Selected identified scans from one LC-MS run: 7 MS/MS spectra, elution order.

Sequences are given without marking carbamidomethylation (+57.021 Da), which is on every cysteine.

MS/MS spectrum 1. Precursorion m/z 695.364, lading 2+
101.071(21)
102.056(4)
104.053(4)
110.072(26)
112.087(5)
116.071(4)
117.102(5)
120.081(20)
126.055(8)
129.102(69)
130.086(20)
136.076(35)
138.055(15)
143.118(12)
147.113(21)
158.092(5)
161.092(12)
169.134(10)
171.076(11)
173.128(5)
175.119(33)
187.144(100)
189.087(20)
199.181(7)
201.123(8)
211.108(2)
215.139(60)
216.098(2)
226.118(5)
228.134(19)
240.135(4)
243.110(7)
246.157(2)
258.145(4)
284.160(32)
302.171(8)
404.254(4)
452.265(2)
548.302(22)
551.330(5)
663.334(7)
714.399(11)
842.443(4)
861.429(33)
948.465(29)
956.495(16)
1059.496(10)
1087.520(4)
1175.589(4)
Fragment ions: 101.071 -> immonium Q | 129.102 -> y1-H2O | 130.086 -> y1-NH3 | 147.113 -> y1 | 187.144 -> a2 | 215.139 -> b2 | 240.135 -> internal SGL-H2O | 258.145 -> internal SGL | 404.254 -> y4 | 548.302 -> y6 | 663.334 -> y7 | 861.429 -> y9 | 948.465 -> y10 | 1059.496 -> y11-NH3 | 1175.589 -> y12
Shortlist:
* TIVQSPTDGSSGLK | 0.99
Molecular formula: C58H100N16O23

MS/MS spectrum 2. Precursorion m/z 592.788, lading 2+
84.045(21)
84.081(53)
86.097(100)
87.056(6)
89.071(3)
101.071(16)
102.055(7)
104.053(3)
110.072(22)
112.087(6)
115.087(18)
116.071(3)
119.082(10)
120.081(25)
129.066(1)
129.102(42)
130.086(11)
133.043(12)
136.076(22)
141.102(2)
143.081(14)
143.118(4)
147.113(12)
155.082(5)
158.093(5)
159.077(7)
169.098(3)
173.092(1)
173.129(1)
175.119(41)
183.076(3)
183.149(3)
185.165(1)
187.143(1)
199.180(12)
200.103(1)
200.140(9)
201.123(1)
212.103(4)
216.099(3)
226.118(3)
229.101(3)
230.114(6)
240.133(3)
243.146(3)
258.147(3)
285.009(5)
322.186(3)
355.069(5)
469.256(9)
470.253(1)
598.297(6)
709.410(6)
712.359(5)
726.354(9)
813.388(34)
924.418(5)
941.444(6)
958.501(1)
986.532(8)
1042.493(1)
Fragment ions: 84.045 -> immonium E-H2O | 101.071 -> immonium Q | 102.055 -> immonium E | 112.087 -> immonium R-NH3 | 115.087 -> a2 | 120.081 -> immonium F | 143.081 -> b2 | 158.093 -> y1-NH3 | 175.119 -> y1 | 226.118 -> b3-H2O | 322.186 -> y2 | 469.256 -> y3 | 598.297 -> y4 | 726.354 -> y5 | 813.388 -> y6 | 924.418 -> y7-NH3 | 941.444 -> y7 | 1042.493 -> y8
Shortlist:
* AATQSQEFFR | 0.99
Molecular formula: C52H77N15O17

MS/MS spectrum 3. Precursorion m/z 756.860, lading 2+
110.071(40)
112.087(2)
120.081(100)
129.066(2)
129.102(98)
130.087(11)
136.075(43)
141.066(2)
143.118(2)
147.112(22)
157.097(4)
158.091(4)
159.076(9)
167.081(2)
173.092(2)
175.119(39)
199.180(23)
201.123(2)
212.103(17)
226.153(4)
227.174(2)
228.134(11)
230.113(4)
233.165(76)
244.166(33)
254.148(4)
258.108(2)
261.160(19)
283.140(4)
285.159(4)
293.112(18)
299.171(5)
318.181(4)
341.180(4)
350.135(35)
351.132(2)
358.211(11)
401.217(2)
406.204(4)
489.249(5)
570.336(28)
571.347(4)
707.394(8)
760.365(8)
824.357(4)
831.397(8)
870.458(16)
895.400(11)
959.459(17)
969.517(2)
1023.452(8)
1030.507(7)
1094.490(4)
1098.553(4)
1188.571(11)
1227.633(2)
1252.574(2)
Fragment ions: 120.081 -> immonium F | 129.102 -> y1-H2O | 130.087 -> y1-NH3 | 147.112 -> y1 | 212.103 -> internal GTA-H2O | 226.153 -> y2-H2O | 230.113 -> internal GTA | 233.165 -> a2 | 244.166 -> y2 | 261.160 -> b2 | 318.181 -> b3 | 341.180 -> y3-NH3 | 358.211 -> y3 | 401.217 -> b4-H2O | 489.249 -> y4 | 760.365 -> y7-CH4SO | 824.357 -> y7 | 831.397 -> y8-CH4SO | 895.400 -> y8 | 959.459 -> y10-CH4SO | 1023.452 -> y10 | 1094.490 -> y11 | 1188.571 -> y13-CH4SO | 1252.574 -> y13
Shortlist:
* FIGTAGAASTM(ox)MNPK | 0.95
Molecular formula: C64H105N17O21S2

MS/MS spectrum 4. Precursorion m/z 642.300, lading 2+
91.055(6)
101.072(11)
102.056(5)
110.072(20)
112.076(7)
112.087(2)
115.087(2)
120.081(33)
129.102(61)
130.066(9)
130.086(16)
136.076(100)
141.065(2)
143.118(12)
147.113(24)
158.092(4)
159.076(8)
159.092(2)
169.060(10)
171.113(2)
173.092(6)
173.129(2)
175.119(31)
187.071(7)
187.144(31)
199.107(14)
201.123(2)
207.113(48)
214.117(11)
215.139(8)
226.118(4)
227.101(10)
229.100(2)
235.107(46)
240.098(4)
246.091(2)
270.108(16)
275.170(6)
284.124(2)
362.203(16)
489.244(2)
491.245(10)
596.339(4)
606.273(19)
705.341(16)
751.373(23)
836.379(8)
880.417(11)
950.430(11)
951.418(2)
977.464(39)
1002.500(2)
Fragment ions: 102.056 -> immonium E | 129.102 -> y1-H2O | 130.086 -> y1-NH3 | 136.076 -> immonium Y | 143.118 -> internal AV-CO | 147.113 -> y1 | 171.113 -> internal AV | 201.123 -> y2-NH3 | 207.113 -> a2 | 214.117 -> internal VN | 235.107 -> b2 | 246.091 -> internal NM | 275.170 -> y3 | 362.203 -> y4 | 491.245 -> y5 | 606.273 -> y6 | 705.341 -> y7 | 836.379 -> y8 | 950.430 -> y9
Shortlist:
* YAVNMVDESGAK | 0.99
Molecular formula: C54H86N14O20S

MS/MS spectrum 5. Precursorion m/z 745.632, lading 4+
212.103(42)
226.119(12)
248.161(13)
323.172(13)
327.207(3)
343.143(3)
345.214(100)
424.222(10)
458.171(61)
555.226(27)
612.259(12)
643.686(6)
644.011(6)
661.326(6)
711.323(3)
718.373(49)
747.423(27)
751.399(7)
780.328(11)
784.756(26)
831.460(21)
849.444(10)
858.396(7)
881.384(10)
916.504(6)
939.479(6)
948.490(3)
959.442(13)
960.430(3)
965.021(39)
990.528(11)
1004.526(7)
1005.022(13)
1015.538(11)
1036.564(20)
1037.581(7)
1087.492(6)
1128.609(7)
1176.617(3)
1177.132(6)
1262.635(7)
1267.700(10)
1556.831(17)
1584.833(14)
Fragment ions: 248.161 -> y2 | 323.172 -> internal PPQ | 327.207 -> y3-H2O | 343.143 -> internal PNM | 345.214 -> y3 | 424.222 -> internal PPQT | 458.171 -> internal PNMD | 555.226 -> internal PNMDP | 643.686 -> y18^3 | 784.756 -> y22^3 | 916.504 -> y17^2 | 965.021 -> y18^2 | 1015.538 -> y19^2 | 1176.617 -> y22^2 | 1267.700 -> y12
Shortlist:
* VAPNMDPPQTPSAFMKPRPSTPSSIPTK | 0.90
Molecular formula: C131H211N35O40S2; Organism: Arabidopsis thaliana

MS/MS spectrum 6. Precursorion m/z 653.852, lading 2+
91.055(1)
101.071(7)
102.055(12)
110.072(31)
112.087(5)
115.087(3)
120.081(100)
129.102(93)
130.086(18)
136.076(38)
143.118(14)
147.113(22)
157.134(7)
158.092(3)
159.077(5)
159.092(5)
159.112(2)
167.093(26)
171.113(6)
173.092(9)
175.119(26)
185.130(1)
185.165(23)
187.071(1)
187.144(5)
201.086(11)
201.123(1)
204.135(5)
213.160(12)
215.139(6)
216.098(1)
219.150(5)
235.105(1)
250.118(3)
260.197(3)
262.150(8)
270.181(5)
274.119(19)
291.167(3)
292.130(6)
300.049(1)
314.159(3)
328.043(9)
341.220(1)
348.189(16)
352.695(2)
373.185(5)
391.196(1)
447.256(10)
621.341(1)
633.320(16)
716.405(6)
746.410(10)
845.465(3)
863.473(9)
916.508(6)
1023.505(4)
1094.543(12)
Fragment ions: 102.055 -> immonium E | 120.081 -> immonium F | 129.102 -> y1-H2O | 130.086 -> y1-NH3 | 147.113 -> y1 | 204.135 -> y2 | 270.181 -> internal VAV | 274.119 -> b3-H2O | 291.167 -> y3 | 292.130 -> b3 | 341.220 -> internal AVIG | 348.189 -> y4 | 373.185 -> b4-H2O | 391.196 -> b4 | 447.256 -> y5 | 633.320 -> y7 | 746.410 -> y8 | 845.465 -> y9 | 916.508 -> y10
Shortlist:
* GSFVAVIGEVGSGK | 0.99
Molecular formula: C58H95N15O19

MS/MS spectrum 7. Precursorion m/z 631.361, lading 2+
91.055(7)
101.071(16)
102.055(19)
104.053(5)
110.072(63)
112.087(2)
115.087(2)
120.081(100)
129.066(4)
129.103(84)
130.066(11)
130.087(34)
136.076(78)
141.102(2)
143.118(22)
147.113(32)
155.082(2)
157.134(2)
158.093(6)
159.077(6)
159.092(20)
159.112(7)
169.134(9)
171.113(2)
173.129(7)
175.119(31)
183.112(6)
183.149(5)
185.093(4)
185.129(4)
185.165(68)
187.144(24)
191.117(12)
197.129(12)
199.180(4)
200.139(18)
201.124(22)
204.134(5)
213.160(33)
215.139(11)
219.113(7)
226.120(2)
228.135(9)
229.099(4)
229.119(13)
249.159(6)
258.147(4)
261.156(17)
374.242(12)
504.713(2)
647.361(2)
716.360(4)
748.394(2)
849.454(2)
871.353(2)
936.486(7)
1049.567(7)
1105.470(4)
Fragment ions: 129.103 -> y1-H2O | 130.087 -> y1-NH3 | 147.113 -> y1 | 159.092 -> immonium W | 185.165 -> a2 | 204.134 -> y2 | 213.160 -> b2 | 228.135 -> internal LGG | 261.156 -> y3 | 374.242 -> y4 | 647.361 -> y6 | 748.394 -> y7 | 849.454 -> y8 | 936.486 -> y9 | 1049.567 -> y10
Shortlist:
* LVLSTTSWLGGK | 0.99
Molecular formula: C58H96N14O17

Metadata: Derived from Arabidopsis thaliana. Sample conditions: strain: Col-0; material: roots; treatment: naphthyl acetic acid; dose: 5 µM; time: 3 days after treatment (17 days growth); medium: 0.3x Murashige and Skoog, 1% sucrose, liquid; extract: anti-GFP co-immunoprecipitation of crosslinked microsomes. Cleaved with trypsin. For these measurements the instrument was Q Exactive.